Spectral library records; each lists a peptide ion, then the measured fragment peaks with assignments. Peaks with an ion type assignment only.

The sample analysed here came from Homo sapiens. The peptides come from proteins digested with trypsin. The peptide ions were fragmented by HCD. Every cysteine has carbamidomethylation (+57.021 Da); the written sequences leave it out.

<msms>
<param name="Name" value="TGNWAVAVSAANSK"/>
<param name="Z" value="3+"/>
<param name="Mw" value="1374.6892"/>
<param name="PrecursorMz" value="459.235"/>
<mz_values>129.102 131.081 143.118 147.112 159.076 159.091 171.112 186.087 187.107 216.134 230.111 234.144 258.121 273.116 289.150 301.129 331.160 344.155 348.187 358.150 372.166 402.197 419.223 490.260 502.239 512.225 513.207 530.234 559.281 560.271 577.292 611.294 612.276 629.302 658.346 672.346 676.360 682.329 683.315 700.339 729.382 747.396</mz_values>
<intensity_values>447 795 1142 377 994 614 751 230 318 383 448 1230 322 789 266 223 685 697 1533 241 219 498 2871 2634 553 576 1809 2242 661 502 10000 543 1655 1226 248 290 2313 715 1805 1214 350 1791</intensity_values>
<annotation>"y1-H2O+" "a2+" "AV-CO internal" "y1+" "b2+" "imm(W)" "AV internal" "AN internal" "VS internal" "y2-H2O+" "SAA internal" "y2+" "WA internal" "b3+" "y6++" "NW internal" "y3-NH3+" "SAAN internal" "y3+" "GNW internal" "NWA internal" "y4-NH3+" "y4+" "y5+" "a5+" "b5-H2O+" "b5-NH3+" "b5+" "y6-H2O+" "y6-NH3+" "y6+" "b6-H2O+" "b6-NH3+" "b6+" "y7-H2O+" "a7+" "y7+" "b7-H2O+" "b7-NH3+" "b7+" "y8-H2O+" "y8+"</annotation>
</msms>
ID confidence: 0.99

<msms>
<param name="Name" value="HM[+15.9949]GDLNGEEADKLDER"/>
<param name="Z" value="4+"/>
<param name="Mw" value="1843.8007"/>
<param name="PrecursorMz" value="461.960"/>
<mz_values>110.072 175.120 221.104 285.103 304.163 320.093 330.690 388.201 393.153 419.190 423.721 457.153 479.238 488.243 506.238 532.274 542.241 570.237 581.278 629.787 638.295 660.372 775.401 846.437 975.482</mz_values>
<intensity_values>1988 2726 1658 1818 10000 863 934 1183 2228 2816 3129 8410 4104 3345 818 3066 1109 4432 3126 1758 952 1939 1646 1385 977</intensity_values>
<annotation>"imm(H)" "y1+" "b2-CH4SO+" "b2+" "y2+" "M[+15.9949]GD internal" "y5++" "y6++" "b4-CH4SO+" "y3+" "y7++" "b4+" "y8-H2O++" "y8++" "b5-CH4SO+" "y4+" "a5+" "b5+" "y10++" "y11-NH3++" "y11++" "y5+" "y6+" "y7+" "y8+"</annotation>
</msms>
ID confidence: 0.99